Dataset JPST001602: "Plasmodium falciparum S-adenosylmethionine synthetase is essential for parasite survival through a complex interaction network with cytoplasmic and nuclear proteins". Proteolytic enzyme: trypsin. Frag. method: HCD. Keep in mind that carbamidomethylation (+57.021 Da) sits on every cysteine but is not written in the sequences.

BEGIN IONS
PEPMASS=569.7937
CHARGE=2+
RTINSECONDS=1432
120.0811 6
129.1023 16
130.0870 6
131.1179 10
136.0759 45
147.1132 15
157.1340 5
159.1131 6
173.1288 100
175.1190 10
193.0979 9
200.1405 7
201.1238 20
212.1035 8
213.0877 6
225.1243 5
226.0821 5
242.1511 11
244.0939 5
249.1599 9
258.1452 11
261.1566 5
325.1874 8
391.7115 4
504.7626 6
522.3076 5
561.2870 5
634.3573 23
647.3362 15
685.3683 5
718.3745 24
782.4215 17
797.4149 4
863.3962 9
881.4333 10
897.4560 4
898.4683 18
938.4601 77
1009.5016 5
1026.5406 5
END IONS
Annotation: y1 at 175.12, y5 at 647.34, y6 at 718.37, y7 at 881.43, y8 at 938.46, b2 at 201.12, b3 at 258.15, a2 at 173.13, imm Y at 136.08
Top hit: SIGYATELER
Match confidence: 99%
Modified residues: none
Error: +5.5 ppm
Bonds covered: 5 of 9
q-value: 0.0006
Termini: one end was not made by the enzyme